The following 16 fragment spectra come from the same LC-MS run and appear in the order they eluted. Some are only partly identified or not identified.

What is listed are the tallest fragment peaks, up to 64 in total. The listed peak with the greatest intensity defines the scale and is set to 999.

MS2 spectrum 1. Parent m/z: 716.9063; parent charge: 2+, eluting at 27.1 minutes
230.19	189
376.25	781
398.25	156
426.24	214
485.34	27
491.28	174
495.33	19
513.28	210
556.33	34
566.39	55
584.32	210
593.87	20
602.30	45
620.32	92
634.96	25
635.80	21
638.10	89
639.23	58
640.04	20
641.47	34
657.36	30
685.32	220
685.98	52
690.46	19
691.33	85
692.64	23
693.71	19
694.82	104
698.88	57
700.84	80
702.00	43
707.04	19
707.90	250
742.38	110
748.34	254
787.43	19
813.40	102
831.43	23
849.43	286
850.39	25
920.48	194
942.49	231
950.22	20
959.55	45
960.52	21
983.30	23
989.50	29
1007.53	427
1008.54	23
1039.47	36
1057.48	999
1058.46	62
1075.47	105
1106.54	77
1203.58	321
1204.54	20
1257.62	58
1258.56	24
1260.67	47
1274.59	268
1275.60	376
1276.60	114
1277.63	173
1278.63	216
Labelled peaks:
376.25 → y1+
398.25 → a2+
426.24 → b2+
485.34 → a3+
491.28 → y2+
495.33 → b3-H2O+
513.28 → b3+
556.33 → a4+
566.39 → b4-H2O+
584.32 → b4+
602.30 → y3-H2O+
620.32 → y3+
657.36 → a5+
685.32 → b5+
691.33 → y4+
707.90 → precursor-H2O++
742.38 → b6+
748.34 → y5+
813.40 → b7+
831.43 → y6-H2O+
849.43 → y6+
850.39 → y6+ 13C
920.48 → y7+
942.49 → b8+
989.50 → y8-H2O+
1007.53 → y8+
1008.54 → y8+ 13C
1039.47 → b9-H2O+
1057.48 → b9+
1058.46 → b9+ 13C
1106.54 → y9+
Peptide call: (tmt)-PVSATGAEDK(tmt)
Probability correct: 99%
Alternatives: nothing close
Calculated mass: 1431.7975 Da
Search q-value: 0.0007
Protein match: Bifunctional glutamate/proline--tRNA ligase (EPRS1, P07814)

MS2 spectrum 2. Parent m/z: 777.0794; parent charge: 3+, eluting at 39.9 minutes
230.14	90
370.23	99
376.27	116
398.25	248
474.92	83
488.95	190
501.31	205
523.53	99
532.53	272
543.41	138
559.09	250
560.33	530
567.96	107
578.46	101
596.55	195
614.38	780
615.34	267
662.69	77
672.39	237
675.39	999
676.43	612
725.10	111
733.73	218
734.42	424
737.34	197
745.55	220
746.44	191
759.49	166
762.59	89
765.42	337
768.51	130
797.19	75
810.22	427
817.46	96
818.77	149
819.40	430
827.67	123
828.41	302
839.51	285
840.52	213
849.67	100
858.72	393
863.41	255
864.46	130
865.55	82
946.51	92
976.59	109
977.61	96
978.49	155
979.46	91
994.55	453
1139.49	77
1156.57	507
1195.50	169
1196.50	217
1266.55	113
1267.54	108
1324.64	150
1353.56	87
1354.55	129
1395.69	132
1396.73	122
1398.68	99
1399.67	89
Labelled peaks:
370.23 → b2-H2O+
376.27 → y1+
488.95 → b7++
501.31 → b3+
532.53 → b8++
560.33 → y3-H2O+
567.96 → b9++
578.46 → y3+
596.55 → b10++
614.38 → b4+
615.34 → b4+ 13C
675.39 → y4+
733.73 → b12++
768.51 → b13-H2O++
810.22 → y13++
819.40 → b14-H2O++ or b14-NH3++
839.51 → b6+
858.72 → y14++
863.41 → y6+
864.46 → y6+ 13C
976.59 → b7+
978.49 → y7+
979.46 → y7+ 13C
1195.50 → y9+
1266.55 → y10+
1267.54 → y10+ 13C
1353.56 → y11+
Peptide call: (tmt)-SALIPQHSAGC(cam)DSTPTTK(tmt)
Probability correct: 99%
Alternatives: nothing close
Calculated mass: 2328.2149 Da
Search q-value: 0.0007
Protein match: Transcription initiation factor TFIID subunit 2 (TAF2, Q6P1X5)

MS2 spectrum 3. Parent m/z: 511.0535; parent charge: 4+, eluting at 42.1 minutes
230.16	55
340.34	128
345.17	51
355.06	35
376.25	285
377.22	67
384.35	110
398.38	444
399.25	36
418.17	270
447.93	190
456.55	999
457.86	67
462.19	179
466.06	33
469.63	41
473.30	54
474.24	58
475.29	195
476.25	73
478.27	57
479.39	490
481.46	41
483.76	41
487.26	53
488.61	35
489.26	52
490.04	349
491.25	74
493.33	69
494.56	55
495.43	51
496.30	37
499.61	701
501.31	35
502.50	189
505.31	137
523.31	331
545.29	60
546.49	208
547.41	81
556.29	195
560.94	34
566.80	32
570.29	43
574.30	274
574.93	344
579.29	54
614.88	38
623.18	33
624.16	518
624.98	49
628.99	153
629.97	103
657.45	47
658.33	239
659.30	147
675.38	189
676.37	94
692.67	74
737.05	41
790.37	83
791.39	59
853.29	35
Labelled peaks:
345.17 → b1+
376.25 → y1+
377.22 → y1+ 13C
398.38 → b5++
418.17 → b7+++
447.93 → b6++
456.55 → b8+++
462.19 → y8+++
474.24 → b2+
475.29 → y2+
476.25 → y2+ 13C
499.61 → y9+++ or b9+++
523.31 → y10+++ or b10+++
545.29 → b3+
546.49 → y3+
547.41 → y3+ 13C
556.29 → b11+++
574.30 → y6++
624.16 → y7++
658.33 → b4+
675.38 → y4+
676.37 → y4+ 13C
790.37 → y5+
Peptide call: (tmt)-DEALHVK(tmt)N(deam)EAVK(tmt)
Probability correct: 98%
Alternatives: nothing close
Calculated mass: 2040.1824 Da
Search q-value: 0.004
Protein match: Microtubule-associated protein 1A (MAP1A, P78559)

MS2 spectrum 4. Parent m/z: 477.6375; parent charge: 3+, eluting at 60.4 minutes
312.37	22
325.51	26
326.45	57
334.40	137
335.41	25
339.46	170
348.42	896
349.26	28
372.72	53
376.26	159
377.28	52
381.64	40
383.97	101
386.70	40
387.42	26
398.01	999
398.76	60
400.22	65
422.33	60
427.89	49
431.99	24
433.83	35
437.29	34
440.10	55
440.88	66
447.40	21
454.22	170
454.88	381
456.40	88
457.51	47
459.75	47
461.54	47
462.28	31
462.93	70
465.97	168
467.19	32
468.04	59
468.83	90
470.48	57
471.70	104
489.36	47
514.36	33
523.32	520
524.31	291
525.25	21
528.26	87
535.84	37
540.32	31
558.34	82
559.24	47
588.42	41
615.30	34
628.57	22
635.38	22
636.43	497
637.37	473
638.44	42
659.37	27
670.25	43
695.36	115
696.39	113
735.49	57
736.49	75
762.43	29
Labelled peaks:
348.42 → b4++
376.26 → y1+
377.28 → y1+ 13C
398.01 → b5++
454.22 → b6++
523.32 → y2+
540.32 → b3-H2O+
558.34 → b3+
636.43 → y3+
695.36 → b4+
735.49 → y4+
Peptide call: (tmt)-QVTHVIFK(tmt) at M+1
Probability correct: 99%
Alternatives: nothing close
Calculated mass: 1428.8859 Da
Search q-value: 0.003
Protein match: Microcephalin (MCPH1, Q8NEM0)

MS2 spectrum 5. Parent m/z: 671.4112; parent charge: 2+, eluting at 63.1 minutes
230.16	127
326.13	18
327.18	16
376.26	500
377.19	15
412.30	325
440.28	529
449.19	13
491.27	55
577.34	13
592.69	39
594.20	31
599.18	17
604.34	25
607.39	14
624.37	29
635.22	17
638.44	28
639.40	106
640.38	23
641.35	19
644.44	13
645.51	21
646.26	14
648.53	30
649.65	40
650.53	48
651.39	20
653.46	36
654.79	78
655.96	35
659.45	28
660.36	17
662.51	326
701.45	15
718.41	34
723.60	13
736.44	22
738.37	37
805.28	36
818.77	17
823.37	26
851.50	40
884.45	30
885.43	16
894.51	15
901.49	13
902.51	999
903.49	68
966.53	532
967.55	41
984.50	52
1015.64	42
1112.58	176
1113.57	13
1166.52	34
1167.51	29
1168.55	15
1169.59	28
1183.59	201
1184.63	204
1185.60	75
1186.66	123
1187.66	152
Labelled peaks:
376.26 → y1+
377.19 → y1+ 13C
412.30 → a2+
440.28 → b2+
491.27 → y2+
604.34 → y3+
624.37 → b4+
662.51 → precursor-H2O++
718.41 → y4+
738.37 → b5+
851.50 → b6+
884.45 → y6-H2O+
902.51 → y6+
903.49 → y6+ 13C
966.53 → b7+
967.55 → b7+ 13C
1015.64 → y7+
Peptide call: (tmt)-PIPSNIDK(tmt)
Probability correct: 99%
Alternatives: nothing close
Calculated mass: 1340.8069 Da
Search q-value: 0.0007
Protein match: Probable ATP-dependent RNA helicase DDX6 (DDX6, P26196)

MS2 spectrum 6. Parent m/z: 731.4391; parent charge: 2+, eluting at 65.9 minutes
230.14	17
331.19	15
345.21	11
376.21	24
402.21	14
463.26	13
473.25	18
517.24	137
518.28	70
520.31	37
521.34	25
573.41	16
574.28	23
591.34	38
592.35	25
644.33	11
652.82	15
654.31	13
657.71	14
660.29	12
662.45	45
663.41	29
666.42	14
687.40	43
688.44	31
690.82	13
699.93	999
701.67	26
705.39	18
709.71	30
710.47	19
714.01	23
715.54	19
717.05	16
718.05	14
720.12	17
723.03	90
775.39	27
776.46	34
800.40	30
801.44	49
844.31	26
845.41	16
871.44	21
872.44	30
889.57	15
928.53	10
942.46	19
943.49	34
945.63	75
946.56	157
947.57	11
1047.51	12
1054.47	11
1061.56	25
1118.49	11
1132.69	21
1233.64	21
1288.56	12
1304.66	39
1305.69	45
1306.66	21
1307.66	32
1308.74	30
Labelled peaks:
376.21 → y1+
463.26 → y2+
517.24 → b3+
520.31 → y3+
591.34 → y4+
662.45 → y5+
687.40 → b5+
775.39 → y6+
800.40 → b6+
871.44 → b7+
945.63 → y8+
Peptide call: (tmt)-TADGLLAAGSK(tmt)
Probability correct: 99%
Alternatives: nothing close
Calculated mass: 1460.8604 Da
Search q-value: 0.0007
Protein match: Guanine nucleotide-binding protein subunit beta-like protein 1 (GNB1L, Q9BYB4)

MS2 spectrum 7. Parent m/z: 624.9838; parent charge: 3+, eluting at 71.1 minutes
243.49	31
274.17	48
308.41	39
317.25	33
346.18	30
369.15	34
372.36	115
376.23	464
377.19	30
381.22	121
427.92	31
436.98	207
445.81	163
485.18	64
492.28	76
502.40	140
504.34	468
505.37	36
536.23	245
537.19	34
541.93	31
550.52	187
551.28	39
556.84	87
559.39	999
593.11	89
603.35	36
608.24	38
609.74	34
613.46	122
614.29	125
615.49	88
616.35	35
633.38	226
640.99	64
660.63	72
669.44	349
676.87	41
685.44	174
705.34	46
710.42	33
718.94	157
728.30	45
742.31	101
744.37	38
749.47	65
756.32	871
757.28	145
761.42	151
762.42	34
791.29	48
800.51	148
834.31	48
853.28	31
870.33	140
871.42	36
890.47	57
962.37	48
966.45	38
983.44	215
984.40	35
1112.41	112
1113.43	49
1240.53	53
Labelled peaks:
274.17 → b2+
317.25 → y3++
376.23 → y1+
377.19 → y1+ 13C
381.22 → y4++
445.81 → y5++
492.28 → b8++
502.40 → y6++
504.34 → y2+
505.37 → y2+ 13C
536.23 → b4+
537.19 → b4+ 13C
550.52 → y7-H2O++
556.84 → b9++
559.39 → y7++
593.11 → b5+
633.38 → y3+
640.99 → y8++
669.44 → y9++
685.44 → b11++
718.94 → y10++
744.37 → y4-NH3+
749.47 → b12++
756.32 → b6+
757.28 → b6+ 13C
761.42 → y4+
762.42 → y4+ 13C
800.51 → y11++
870.33 → b7+
890.47 → y5+
966.45 → b8-NH3+
983.44 → b8+
984.40 → b8+ 13C
1112.41 → b9+
1113.43 → b9+ 13C
1240.53 → b10+
Peptide call: LC(cam)YVGYNIEQEQK(tmt)
Probability correct: 99%
Alternatives: nothing close
Calculated mass: 1871.9290 Da
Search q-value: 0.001
Protein match: Actin-related protein 2 (ACTR2, P61160)

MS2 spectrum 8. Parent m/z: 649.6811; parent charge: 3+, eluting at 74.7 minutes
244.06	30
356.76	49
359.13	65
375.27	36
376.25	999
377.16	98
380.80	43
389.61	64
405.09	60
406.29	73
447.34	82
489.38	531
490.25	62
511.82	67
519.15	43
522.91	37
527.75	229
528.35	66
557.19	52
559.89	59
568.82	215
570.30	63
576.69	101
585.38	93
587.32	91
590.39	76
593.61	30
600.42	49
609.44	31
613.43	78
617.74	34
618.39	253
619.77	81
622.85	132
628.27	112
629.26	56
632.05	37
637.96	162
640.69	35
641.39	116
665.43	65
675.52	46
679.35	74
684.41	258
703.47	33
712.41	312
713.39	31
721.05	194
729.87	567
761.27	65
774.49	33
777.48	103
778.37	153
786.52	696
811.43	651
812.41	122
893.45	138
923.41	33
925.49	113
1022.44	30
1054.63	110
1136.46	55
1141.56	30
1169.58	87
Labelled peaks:
376.25 → y1+
377.16 → y1+ 13C
406.29 → b6++
447.34 → y5++
489.38 → y2+
490.25 → y2+ 13C
511.82 → y6++
527.75 → b8++
528.35 → b3+
568.82 → y7++
585.38 → b9++
600.42 → y3-H2O+
618.39 → y3+
641.39 → b4+
665.43 → b10++
684.41 → a5+
712.41 → b5+
713.39 → b5+ 13C
721.05 → b11-H2O++
729.87 → b11++
777.48 → b12-H2O++
778.37 → y4+
786.52 → b12++
811.43 → b6+
812.41 → b6+ 13C
893.45 → y5+
925.49 → b7+
1022.44 → y6+
1054.63 → b8+
1136.46 → y7+
1169.58 → b9+
Peptide call: (tmt)-PSNLAVNEDC(cam)ELK(tmt)
Probability correct: 99%
Alternatives: nothing close
Calculated mass: 1946.0185 Da
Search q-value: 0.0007
Protein match: Mitogen-activated protein kinase 14 (MAPK14, Q16539)

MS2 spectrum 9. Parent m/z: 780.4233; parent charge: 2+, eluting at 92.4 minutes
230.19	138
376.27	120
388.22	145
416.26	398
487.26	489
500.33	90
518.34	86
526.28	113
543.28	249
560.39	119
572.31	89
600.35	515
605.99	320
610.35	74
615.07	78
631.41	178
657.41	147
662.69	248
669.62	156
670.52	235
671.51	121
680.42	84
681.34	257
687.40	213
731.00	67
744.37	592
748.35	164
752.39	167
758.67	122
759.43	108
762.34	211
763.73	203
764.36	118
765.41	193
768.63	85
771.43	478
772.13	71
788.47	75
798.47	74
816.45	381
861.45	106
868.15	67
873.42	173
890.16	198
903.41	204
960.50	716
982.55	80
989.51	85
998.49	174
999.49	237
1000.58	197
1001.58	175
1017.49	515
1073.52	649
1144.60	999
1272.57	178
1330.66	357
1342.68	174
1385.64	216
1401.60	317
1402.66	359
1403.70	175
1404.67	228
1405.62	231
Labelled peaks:
388.22 → a1+
416.26 → b1+
487.26 → b2+
526.28 → y5-NH3+
543.28 → y5+
572.31 → a3+
600.35 → b3+
657.41 → y6+
687.40 → b4+
744.37 → y7+
771.43 → precursor-H2O++
772.13 → precursor-NH3++
788.47 → a5+
798.47 → b5-H2O+
816.45 → b5+
873.42 → y8+
903.41 → b6+
960.50 → y9+
989.51 → a7+
999.49 → b7-H2O+
1017.49 → b7+
1073.52 → y10+
1144.60 → y11+
1272.57 → b10+
1385.64 → b11+
Peptide call: (tmt)-WALSQ(deam)SNPSALR
Probability correct: 99%
Alternatives: nothing close
Calculated mass: 1558.8306 Da
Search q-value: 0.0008
Protein match: Transitional endoplasmic reticulum ATPase (VCP, P55072)

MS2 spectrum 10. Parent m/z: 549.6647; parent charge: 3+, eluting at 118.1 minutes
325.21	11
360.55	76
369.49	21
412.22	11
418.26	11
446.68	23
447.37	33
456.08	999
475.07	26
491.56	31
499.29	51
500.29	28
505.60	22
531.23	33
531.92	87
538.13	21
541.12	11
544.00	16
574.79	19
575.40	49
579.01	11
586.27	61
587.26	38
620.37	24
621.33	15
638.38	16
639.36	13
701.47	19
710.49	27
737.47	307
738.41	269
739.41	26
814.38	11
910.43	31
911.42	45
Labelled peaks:
456.08 → y9++
499.29 → y4+
505.60 → y10++
531.23 → b9++
586.27 → y5+
620.37 → b4-H2O+
737.47 → b5+
910.43 → y9+
Peptide call: (tmt)-PLPTVPGGLSPVQR
Probability correct: 90%
Alternatives: nothing close
Calculated mass: 1645.9718 Da
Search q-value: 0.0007
Protein match: T-complex protein 11-like protein 1 (TCP11L1, Q9NUJ3)

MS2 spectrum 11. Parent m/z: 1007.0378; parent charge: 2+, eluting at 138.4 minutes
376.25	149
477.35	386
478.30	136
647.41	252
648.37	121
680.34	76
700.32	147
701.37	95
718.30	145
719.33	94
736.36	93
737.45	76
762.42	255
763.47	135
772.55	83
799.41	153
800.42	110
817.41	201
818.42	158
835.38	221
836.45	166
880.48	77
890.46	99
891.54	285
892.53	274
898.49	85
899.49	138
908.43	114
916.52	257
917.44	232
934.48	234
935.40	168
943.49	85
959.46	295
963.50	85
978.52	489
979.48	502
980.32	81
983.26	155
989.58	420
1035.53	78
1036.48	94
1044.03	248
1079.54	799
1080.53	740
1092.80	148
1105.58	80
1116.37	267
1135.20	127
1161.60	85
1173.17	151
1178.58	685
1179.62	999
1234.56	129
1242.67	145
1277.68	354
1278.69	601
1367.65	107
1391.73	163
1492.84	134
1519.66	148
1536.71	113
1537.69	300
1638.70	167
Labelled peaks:
376.25 → y1+
477.35 → y2+
478.30 → y2+ 13C
647.41 → y4+
648.37 → y4+ 13C
718.30 → b7-H2O+
736.36 → b7+
762.42 → y5+
763.47 → y5+ 13C
817.41 → b8-H2O+
835.38 → b8+
891.54 → y6+
916.52 → b9-H2O+
934.48 → b9+
935.40 → b9+ 13C
963.50 → y16++
978.52 → y7+
1035.53 → b10+
1079.54 → y8+
1161.60 → y9-NH3+
1178.58 → y9+
1277.68 → y10+
1536.71 → b15+
Peptide call: STGFETLVVTSEDGITK(tmt)
Probability correct: 99%
Alternatives: nothing close
Calculated mass: 2012.0517 Da
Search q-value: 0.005
Protein match: Enoyl-CoA delta isomerase 2 (ECI2, O75521)

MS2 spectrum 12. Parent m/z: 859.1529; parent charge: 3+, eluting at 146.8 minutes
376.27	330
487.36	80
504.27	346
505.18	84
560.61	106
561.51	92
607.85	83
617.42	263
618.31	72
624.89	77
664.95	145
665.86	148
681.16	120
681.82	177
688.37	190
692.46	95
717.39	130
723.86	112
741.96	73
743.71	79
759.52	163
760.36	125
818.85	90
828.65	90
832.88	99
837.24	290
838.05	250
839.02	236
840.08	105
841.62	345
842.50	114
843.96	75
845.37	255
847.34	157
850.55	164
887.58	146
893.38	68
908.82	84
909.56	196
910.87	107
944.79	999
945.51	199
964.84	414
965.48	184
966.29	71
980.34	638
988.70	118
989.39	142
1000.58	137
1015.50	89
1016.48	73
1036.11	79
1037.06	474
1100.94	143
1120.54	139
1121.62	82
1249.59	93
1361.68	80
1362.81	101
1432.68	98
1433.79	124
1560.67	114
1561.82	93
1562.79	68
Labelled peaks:
376.27 → y1+
504.27 → y2+
505.18 → y2+ 13C
607.85 → y9++
617.42 → y3+
618.31 → y3+ 13C
624.89 → b8++
688.37 → y4+
717.39 → b10++
759.52 → y5+
841.62 → y13++
887.58 → y6+
893.38 → b5+
944.79 → b14++
980.34 → y15++ or b15++
1015.50 → y7+
1016.48 → y7+ 13C
1037.06 → b16++
1100.94 → b17++
1120.54 → b7+
1121.62 → b7+ 13C
1361.68 → b9+
1432.68 → b10+
Peptide call: (tmt)-MQQLYQVQLAQQQAALQK(tmt)
Probability correct: 99%
Alternatives: nothing close
Calculated mass: 2574.4358 Da
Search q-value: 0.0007
Protein match: Golgi resident protein GCP60 (ACBD3, Q9H3P7)

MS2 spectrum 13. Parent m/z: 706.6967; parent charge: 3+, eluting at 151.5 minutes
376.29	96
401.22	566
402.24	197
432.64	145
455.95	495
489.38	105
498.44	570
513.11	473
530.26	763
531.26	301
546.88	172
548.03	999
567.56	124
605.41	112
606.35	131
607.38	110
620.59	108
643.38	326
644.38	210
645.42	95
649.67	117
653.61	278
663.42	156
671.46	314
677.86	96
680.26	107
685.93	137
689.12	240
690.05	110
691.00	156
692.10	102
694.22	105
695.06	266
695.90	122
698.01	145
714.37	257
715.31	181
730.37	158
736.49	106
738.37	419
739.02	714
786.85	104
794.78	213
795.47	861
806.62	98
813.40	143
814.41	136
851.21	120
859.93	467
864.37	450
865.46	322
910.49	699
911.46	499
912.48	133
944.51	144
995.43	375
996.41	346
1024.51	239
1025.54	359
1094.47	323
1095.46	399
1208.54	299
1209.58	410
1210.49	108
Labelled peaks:
401.22 → y3+
402.24 → y3+ 13C
455.95 → y8++
513.11 → y9++
530.26 → y4+
531.26 → y4+ 13C
606.35 → b3+
643.38 → y5+
653.61 → b9++
714.37 → y6+
738.37 → b11++
806.62 → y14++
813.40 → y7+
859.93 → b13++
864.37 → b5+
865.46 → b5+ 13C
910.49 → y8+
911.46 → y8+ 13C
995.43 → b6+
1024.51 → y9+
1094.47 → b7+
1208.54 → b8+
Peptide call: (tmt)-NYVEEMVNPVALEPER
Probability correct: 99%
Alternatives: nothing close
Calculated mass: 2117.0666 Da
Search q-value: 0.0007
Protein match: 1-phosphatidylinositol 4,5-bisphosphate phosphodiesterase gamma-1 (PLCG1, P19174)

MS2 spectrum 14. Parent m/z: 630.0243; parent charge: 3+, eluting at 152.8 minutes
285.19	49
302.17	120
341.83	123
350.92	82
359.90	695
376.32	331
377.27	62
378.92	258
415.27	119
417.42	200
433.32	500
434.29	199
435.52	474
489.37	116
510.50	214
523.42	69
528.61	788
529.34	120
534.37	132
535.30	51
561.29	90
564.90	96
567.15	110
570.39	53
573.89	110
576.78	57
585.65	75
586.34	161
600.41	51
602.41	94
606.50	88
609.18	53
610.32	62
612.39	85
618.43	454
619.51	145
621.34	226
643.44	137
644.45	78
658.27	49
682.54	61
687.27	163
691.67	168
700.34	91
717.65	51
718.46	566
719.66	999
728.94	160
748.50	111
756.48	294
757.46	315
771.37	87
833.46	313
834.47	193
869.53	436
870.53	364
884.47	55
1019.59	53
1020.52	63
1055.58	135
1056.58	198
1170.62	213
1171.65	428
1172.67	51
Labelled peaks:
359.90 → y5++
376.32 → y1+
377.27 → y1+ 13C
378.92 → b5++
415.27 → y2-H2O+
417.42 → y6++
433.32 → y2+
434.29 → y2+ 13C
435.52 → b6++
510.50 → y7++
528.61 → b7++
534.37 → y3+
535.30 → y3+ 13C
567.15 → y8++
576.78 → b8-H2O++
621.34 → y4+
643.44 → b4+
700.34 → y5-H2O+
718.46 → y5+
719.66 → b11-H2O++
756.48 → b5+
833.46 → y6+
834.47 → y6+ 13C
869.53 → b6+
1019.59 → y7+
1055.58 → b7+
1170.62 → b8+
Peptide call: (tmt)-N(deam)GQILLWDPSTGK(tmt)
Probability correct: 75%
Alternatives: (tmt)-NGQ(deam)ILLWDPSTGK(tmt), probability 5%
Same sequence; the site is what is uncertain.

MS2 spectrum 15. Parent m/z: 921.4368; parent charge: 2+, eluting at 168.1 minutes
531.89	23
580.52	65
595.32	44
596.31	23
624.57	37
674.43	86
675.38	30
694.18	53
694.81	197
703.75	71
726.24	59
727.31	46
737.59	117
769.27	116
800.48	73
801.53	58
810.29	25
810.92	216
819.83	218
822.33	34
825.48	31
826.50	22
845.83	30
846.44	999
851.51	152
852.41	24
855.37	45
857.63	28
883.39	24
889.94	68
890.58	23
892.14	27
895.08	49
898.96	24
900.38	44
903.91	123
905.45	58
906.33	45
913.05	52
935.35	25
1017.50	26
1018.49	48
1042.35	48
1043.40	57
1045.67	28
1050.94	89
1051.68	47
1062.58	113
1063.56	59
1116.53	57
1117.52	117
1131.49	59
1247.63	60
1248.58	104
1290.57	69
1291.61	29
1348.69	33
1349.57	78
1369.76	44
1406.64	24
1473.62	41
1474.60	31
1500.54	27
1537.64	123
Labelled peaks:
595.32 → y6+
726.24 → y7+
800.48 → b5+
825.48 → y8+
857.63 → b6+
1017.50 → b7+
1042.35 → y10+
1116.53 → b8+
1247.63 → b9+
1348.69 → b10+
Peptide call: (tmt)-ITENIGC(cam)VMTGMTAD
Probability correct: 90%
Alternatives: nothing close
Calculated mass: 1840.8572 Da
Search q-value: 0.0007
Protein match: Proteasome subunit alpha type-6 (PSMA6, P60900)

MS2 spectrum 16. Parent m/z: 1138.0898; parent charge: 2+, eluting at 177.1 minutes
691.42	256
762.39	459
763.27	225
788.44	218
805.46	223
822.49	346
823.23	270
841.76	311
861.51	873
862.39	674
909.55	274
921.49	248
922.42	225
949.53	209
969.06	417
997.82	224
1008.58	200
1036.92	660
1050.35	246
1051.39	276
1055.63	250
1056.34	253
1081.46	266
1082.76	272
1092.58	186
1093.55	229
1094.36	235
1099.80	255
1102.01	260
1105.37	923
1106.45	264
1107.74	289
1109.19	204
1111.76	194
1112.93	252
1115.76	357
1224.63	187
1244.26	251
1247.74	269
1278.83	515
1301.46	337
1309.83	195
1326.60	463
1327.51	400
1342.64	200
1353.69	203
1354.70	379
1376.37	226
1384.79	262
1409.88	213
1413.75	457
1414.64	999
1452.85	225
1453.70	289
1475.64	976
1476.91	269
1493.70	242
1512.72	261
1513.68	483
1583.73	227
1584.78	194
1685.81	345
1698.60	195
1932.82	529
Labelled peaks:
691.42 → b4+
762.39 → b5+
763.27 → b5+ 13C
805.46 → y6-NH3+
822.49 → y6+
861.51 → b6+
921.49 → y7+
1093.55 → b8-H2O+
1224.63 → b9+
1326.60 → y10+
1327.51 → y10+ 13C
1353.69 → b10+
1413.75 → y11+
1452.85 → b11+
1512.72 → y12+
1583.73 → y13+
1584.78 → y13+ 13C
Peptide call: (tmt)-IC(cam)STAVSYLEVYNEQIR at M+1
Probability correct: 95%
Alternatives: nothing close
Calculated mass: 2273.1565 Da
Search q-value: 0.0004
Protein match: Kinesin-like protein KIF18A (KIF18A, Q8NI77)

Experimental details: Sample species: Homo sapiens. The study develops small-molecule molecular glues that reprogram the CRL4-CRBN E3 ligase to degrade the Treg transcription factor Helios. Global proteomics in Jurkat cells treated with DMSO (triplicate) or 1 µM of compound ALV1 or ALV2 for 4 hours assesses degradation selectivity, with all conditions multiplexed in one TMT 11-plex pool analysed as 24 fractions. Experimental condition: run type: fraction series; strain: Jurkat; material: cells; health: T-cell acute lymphoblastic leukemia cell line; time: 4 hours; tmt channels: vehicle (DMSO) x3, ALV1 1 µM, ALV2 1 µM; fraction: 5. Enzyme: trypsin. The instrument in this experiment was Orbitrap Fusion Lumos; ions were fragmented by CID. The fragment scans are low resolution (about ±0.5 m/z).